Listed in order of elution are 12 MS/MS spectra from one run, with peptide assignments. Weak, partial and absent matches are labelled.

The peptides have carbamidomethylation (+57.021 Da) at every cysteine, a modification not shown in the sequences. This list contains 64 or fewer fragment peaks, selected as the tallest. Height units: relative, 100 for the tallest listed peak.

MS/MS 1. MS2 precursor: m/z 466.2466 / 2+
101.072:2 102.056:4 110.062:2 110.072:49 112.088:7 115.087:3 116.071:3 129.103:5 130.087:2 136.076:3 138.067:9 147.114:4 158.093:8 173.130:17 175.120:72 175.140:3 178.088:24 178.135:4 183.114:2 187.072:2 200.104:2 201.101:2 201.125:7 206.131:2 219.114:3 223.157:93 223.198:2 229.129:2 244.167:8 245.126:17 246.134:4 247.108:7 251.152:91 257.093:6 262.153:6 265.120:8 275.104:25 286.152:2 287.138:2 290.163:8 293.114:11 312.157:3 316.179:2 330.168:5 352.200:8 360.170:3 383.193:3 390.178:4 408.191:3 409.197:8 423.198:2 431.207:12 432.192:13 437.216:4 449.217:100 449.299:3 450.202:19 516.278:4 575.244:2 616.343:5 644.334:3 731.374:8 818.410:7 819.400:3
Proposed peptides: {"LSSQSNAPK": "strong"}
Matched intensity: 9%
Protein: Protein MEMO1 (A0A8R2AJF4)
Position in protein: 255-263
Organism: Bombyx mori
Peak assignments: 101.07 is imm Q, 129.10 is y1-H2O+, 130.09 is y1-NH3+, 147.11 is y1+, 173.13 is a2+, 183.11 is b2-H2O+, 201.13 is b2+, 244.17 is y2+, 516.28 is y5+, 731.37 is y7+, 818.41 is y8+

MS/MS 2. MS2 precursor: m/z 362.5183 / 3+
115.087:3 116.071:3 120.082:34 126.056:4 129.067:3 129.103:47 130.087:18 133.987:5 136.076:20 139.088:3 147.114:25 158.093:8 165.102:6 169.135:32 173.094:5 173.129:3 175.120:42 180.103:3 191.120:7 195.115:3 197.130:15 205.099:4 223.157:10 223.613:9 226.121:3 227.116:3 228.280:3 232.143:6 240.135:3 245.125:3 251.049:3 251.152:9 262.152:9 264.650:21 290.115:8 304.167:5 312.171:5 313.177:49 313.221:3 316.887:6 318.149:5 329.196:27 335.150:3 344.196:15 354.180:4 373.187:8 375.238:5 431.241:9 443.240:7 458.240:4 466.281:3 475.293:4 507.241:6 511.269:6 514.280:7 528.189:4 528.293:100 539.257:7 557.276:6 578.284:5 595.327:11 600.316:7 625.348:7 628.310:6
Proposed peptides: {"SREPSAEPGR": "strong"}
Matched intensity: 20%
Peak assignments: 158.09 is y1-NH3+, 165.10 is y3++, 175.12 is y1+, 227.12 is b2-NH3+, 232.14 is y2+, 312.17 is y3-NH3+, 329.20 is y3+, 373.19 is b3+, 458.24 is y4+, 511.27 is y5-H2O+, 539.26 is b5-H2O+, 557.28 is b5+, 600.32 is a6+, 628.31 is b6+

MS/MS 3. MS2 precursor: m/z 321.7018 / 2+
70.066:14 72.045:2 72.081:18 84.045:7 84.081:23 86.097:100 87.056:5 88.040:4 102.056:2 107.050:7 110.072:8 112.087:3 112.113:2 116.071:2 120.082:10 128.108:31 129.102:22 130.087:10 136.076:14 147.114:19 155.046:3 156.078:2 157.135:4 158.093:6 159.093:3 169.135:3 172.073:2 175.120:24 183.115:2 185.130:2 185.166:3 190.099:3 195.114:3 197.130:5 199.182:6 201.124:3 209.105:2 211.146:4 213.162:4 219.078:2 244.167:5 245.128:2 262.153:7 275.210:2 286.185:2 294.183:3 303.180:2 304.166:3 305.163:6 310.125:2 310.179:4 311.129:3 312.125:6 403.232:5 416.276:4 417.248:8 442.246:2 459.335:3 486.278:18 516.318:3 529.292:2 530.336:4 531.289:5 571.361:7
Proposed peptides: none found

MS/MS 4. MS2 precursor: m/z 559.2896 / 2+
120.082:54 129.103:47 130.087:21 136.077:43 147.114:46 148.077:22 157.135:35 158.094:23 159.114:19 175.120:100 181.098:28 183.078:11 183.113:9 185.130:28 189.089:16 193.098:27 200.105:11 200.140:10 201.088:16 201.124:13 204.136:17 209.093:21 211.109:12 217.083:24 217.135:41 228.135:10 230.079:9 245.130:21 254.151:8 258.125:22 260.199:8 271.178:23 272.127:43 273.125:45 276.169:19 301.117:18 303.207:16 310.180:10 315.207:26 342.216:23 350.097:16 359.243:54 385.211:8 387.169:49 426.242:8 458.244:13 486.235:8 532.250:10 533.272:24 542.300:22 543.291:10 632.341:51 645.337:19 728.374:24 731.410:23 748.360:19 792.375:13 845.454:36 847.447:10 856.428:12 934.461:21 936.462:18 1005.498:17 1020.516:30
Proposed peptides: not identified

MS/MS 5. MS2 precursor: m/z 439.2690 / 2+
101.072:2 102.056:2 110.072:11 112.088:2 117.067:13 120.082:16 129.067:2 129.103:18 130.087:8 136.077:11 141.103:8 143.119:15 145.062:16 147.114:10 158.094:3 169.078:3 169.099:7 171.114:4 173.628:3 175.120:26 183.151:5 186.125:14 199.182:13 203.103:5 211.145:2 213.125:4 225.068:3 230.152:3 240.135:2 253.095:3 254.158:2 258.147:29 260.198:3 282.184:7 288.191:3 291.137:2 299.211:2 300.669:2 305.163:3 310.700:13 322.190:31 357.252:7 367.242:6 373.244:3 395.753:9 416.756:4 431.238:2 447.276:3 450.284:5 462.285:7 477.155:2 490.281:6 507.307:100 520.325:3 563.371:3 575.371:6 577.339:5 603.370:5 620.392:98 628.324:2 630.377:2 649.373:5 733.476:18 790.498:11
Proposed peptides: no reliable match

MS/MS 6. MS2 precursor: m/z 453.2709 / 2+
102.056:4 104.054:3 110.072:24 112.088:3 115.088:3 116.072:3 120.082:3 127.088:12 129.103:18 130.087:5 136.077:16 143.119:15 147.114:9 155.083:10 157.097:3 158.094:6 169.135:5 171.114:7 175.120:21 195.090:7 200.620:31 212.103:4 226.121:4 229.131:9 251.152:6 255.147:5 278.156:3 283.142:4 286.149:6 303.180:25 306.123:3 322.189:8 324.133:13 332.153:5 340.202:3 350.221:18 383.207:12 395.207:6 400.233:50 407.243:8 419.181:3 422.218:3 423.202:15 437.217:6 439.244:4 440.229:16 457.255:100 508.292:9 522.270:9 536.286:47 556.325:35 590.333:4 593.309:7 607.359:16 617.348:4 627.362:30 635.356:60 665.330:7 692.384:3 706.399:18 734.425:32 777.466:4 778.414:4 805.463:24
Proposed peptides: unidentified
A peptide near this m/z would explain some peaks: VLHGEVVAVGPGAR [z=3] - 175.12 is y1+, 303.18 is y3+, 350.22 is b3+, 400.23 is y4+, 407.24 is b4+, 457.26 is y5+, 536.29 is b5+, 627.36 is y7+, 635.36 is b6+, 734.43 is b7+

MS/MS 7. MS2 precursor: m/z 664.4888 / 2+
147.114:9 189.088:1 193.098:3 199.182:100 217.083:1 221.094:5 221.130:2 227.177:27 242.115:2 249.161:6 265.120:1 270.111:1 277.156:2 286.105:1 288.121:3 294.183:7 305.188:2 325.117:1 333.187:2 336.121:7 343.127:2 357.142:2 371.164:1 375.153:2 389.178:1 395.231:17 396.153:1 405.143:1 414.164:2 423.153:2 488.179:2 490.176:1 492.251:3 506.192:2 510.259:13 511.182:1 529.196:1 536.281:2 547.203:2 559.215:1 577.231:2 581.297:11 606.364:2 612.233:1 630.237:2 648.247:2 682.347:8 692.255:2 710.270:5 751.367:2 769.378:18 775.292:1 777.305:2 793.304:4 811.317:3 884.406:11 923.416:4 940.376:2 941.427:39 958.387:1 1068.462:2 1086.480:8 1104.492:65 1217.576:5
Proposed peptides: unidentified

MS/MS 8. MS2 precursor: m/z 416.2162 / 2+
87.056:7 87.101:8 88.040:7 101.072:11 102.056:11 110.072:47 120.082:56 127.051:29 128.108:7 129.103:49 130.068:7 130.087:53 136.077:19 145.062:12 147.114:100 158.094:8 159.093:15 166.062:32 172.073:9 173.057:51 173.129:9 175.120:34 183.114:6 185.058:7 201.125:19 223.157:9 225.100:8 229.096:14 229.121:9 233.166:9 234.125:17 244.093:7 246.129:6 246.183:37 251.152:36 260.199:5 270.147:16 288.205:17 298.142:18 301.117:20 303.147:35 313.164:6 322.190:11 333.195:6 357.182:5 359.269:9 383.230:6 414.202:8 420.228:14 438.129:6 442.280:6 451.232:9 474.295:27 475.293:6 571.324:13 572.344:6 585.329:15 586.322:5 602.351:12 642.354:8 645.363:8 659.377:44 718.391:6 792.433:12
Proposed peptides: {"GDAGLAAEK": "weak"}
Peak assignments: 88.04 is imm D, 102.06 is imm E, 129.10 is y1-H2O+, 130.09 is y1-NH3+, 145.06 is a2+, 147.11 is y1+, 173.06 is b2+, 244.09 is b3+, 301.12 is b4+, 357.18 is int. DAGL, 414.20 is b5+, 642.35 is y7-NH3+, 659.38 is y7+

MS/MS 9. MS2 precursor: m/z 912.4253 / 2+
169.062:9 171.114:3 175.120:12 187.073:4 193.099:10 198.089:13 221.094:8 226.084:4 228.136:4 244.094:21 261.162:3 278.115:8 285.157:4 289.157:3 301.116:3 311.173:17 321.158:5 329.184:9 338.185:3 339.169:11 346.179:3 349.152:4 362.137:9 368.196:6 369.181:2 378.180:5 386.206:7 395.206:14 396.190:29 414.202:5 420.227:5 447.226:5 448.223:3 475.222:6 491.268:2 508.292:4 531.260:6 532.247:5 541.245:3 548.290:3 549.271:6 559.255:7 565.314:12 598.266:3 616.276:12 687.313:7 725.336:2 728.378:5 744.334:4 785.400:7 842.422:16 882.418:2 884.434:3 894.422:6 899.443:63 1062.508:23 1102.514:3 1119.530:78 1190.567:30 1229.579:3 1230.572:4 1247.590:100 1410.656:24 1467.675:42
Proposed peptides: unassigned

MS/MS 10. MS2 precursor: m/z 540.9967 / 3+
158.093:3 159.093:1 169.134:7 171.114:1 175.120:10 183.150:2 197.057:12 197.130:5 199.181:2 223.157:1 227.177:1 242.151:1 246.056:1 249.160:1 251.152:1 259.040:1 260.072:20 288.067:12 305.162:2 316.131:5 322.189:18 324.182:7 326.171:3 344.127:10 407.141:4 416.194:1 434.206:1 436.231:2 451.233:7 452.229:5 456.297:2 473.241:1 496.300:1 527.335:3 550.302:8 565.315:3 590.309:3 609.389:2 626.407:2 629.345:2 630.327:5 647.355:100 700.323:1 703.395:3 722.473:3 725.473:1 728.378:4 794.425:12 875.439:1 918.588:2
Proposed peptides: {"HLGGAPGLPVLILHAR": "strong"}
Matched intensity: 10%
Peak assignments: 158.09 is y1-NH3+, 175.12 is y1+, 223.16 is a2+, 251.15 is b2+, 436.23 is b5+, 496.30 is y4+, 590.31 is b7+, 609.39 is y5+, 703.40 is b8+, 722.47 is y6+, 918.59 is y8+

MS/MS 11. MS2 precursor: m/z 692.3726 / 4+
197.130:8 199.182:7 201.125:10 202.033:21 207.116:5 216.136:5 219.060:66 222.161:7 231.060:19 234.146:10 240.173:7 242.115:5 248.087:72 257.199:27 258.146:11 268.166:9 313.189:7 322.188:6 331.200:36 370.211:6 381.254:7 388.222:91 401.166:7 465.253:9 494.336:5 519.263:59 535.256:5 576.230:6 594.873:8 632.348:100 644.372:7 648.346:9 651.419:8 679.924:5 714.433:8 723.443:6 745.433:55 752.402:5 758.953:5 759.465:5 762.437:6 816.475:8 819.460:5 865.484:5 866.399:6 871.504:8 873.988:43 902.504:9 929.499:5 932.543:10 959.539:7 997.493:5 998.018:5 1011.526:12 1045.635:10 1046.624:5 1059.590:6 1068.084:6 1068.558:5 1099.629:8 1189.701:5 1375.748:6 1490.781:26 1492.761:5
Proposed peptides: none found

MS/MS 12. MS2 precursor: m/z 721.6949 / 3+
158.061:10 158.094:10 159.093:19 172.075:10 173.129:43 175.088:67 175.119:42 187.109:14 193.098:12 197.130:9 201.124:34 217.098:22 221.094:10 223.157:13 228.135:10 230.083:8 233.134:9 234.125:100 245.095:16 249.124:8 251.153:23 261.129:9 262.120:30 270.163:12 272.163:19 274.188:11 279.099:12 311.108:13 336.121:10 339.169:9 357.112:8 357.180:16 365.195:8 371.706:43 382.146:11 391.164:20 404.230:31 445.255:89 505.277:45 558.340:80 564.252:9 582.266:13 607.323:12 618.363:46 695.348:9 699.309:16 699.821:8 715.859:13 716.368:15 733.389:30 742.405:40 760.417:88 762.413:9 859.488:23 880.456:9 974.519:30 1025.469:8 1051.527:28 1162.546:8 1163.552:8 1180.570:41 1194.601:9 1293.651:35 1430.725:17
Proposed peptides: unassigned

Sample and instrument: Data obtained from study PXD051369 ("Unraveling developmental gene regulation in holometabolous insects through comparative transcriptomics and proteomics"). Organism of origin: Bombyx mori. Cryo-milled whole animals lysed in LDS/DTT, short NuPAGE gel run, in-gel trypsin digestion, C18 StageTips; 50 cm C18 nanoLC, Orbitrap Exploris 480, positive mode, top-20 DDA; MaxQuant LFQ. Experimental condition: material: whole animal; time: egg, freshly laid (white); stage: egg. Digestion protease: trypsin. Fragmentation by HCD; spectra measured on Orbitrap Exploris 480.